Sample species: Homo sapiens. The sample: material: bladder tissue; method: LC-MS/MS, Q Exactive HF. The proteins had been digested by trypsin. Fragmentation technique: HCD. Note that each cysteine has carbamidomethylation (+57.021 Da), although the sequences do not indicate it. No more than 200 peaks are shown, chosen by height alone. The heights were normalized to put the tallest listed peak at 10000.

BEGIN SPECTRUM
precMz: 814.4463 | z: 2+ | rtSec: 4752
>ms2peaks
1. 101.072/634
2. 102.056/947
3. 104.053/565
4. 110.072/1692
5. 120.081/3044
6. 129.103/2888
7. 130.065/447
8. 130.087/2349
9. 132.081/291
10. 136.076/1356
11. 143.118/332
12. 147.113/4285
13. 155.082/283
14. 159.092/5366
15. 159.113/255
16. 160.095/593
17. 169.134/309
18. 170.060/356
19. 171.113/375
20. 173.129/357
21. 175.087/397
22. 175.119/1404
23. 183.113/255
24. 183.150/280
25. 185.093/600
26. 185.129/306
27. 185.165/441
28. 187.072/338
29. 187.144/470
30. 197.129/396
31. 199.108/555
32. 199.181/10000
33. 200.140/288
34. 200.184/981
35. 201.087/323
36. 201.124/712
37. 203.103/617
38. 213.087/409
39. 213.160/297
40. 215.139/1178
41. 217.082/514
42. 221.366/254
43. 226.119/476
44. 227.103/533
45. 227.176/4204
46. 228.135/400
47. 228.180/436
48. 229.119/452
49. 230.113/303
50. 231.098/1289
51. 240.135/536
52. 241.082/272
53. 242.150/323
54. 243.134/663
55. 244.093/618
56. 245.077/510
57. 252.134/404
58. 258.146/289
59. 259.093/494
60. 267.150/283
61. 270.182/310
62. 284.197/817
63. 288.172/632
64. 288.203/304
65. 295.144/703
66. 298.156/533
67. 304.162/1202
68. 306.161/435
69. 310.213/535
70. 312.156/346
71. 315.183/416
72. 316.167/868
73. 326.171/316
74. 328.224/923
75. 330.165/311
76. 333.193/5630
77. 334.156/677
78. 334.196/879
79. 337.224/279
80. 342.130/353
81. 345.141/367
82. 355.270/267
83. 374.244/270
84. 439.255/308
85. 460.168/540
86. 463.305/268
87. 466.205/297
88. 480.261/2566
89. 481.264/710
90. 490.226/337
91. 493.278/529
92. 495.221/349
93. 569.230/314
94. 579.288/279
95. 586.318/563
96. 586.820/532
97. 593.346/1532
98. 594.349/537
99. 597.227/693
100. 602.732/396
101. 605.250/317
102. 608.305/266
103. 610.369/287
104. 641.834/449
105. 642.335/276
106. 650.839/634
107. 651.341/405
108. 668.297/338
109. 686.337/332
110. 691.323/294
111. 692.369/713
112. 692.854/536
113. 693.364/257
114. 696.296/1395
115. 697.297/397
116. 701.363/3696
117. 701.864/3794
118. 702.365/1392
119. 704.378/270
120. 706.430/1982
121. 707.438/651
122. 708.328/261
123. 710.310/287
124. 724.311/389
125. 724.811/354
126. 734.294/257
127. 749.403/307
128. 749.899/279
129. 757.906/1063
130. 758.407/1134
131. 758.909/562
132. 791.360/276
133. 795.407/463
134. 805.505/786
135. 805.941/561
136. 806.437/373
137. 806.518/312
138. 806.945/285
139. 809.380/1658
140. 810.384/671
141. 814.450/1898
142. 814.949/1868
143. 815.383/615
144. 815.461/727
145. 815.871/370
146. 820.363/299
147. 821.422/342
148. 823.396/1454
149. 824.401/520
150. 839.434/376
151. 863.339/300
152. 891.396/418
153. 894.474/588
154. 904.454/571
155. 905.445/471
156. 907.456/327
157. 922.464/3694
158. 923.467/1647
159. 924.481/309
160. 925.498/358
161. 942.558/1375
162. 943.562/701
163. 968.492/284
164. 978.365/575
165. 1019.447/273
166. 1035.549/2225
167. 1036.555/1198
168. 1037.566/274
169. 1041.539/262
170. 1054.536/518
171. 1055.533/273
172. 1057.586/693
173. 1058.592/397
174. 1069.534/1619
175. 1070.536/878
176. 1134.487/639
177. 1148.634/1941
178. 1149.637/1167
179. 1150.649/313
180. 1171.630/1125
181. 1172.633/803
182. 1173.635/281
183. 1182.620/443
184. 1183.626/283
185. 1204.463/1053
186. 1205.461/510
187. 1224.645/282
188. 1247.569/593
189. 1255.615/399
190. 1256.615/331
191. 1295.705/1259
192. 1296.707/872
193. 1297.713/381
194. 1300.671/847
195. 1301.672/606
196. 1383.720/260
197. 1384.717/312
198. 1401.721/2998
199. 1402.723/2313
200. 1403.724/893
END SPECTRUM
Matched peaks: 147.113 = y1 +K, 333.193 = y2 +W, 480.261 = y3 +F, 593.346 = y4 +L, 706.430 = y5 +L, 805.505 = y6 +V, 942.558 = y7 +H, 1057.586 = y8 +D, 1171.630 = y9 +N, 586.318 = y9 2+, 1300.671 = y10 +E, 650.839 = y10 2+, 1401.721 = y11 +T, 701.363 = y11 2+, 757.906 = y12 2+ +I, 227.176 = b2 +II, 328.224 = b3 +T, 686.337 = b6 +END, 823.396 = b7 +H, 922.464 = b8 +V, 1035.549 = b9 +L, 1148.634 = b10 +L, 1295.705 = b11 +F, 129.103 = y1-H2O, 130.087 = y1-NH3, 315.183 = y2-H2O, 316.167 = y2-NH3, 641.834 = y10-H2O 2+, 1383.720 = y11-H2O, 692.854 = y11-NH3 2+, 310.213 = b3-H2O, 439.255 = b4-H2O, 904.454 = b8-H2O, 905.445 = b8-NH3, 199.181 = a2, 795.407 = a7, 894.474 = a8, 805.941 = precursor-NH3 2+, 814.450 = precursor 2+, 185.165 = int(VL-CO), 187.144 = int(IT-CO), 197.129 = int(IT-H2O), 203.103 = int(TE-CO), 213.087 = int(TE-H2O), 213.160 = int(VL), 215.139 = int(IT), 231.098 = int(TE), 244.093 = int(EN), 306.161 = int(FW-CO), 334.156 = int(FW), 345.141 = int(TEN), 374.244 = int(LLF), 460.168 = int(TEND), 463.305 = int(HVLL), 466.205 = int(NDHV), 102.056 = imm(E), 110.072 = imm(H), 120.081 = imm(F), 159.092 = imm(W), 160.095 = imm(W) isotope, 200.184 = a2 isotope, 228.180 = b2 isotope, 334.196 = y2 isotope, 481.264 = y3 isotope, 586.820 = y9 2+ isotope, 594.349 = y4 isotope, 642.335 = y10-H2O 2+ isotope, 651.341 = y10 2+ isotope, 701.864 = y11 2+ isotope, 702.365 = y11 2+ 2nd isotope, 707.438 = y5 isotope, 758.407 = y12 2+ isotope, 758.909 = y12 2+ 2nd isotope, 806.437 = precursor-NH3 2+ isotope, 806.945 = precursor-NH3 2+ 2nd isotope, 814.949 = precursor 2+ isotope, 824.401 = b7 isotope, 923.467 = b8 isotope, 943.562 = y7 isotope, 1036.555 = b9 isotope, 1037.566 = b9 2nd isotope, 1058.592 = y8 isotope, 1149.637 = b10 isotope, 1150.649 = b10 2nd isotope, 1172.633 = y9 isotope, 1173.635 = y9 2nd isotope, 1296.707 = b11 isotope, 1297.713 = b11 2nd isotope, 1301.672 = y10 isotope, 1384.717 = y11-H2O isotope, 1402.723 = y11 isotope, 1403.724 = y11 2nd isotope
Best candidate: IITENDHVLLFWK
Probability correct: 99%
Runners-up: n/a
PTMs: none
Calculated mass: 1626.8770 Da
Mass error: +0.7 ppm
Explained intensity: 70%
Backbone bonds with an ion: 12 of 12
Protein match: Sortilin-related receptor (SORL1, Q92673)
Location: 2032-2044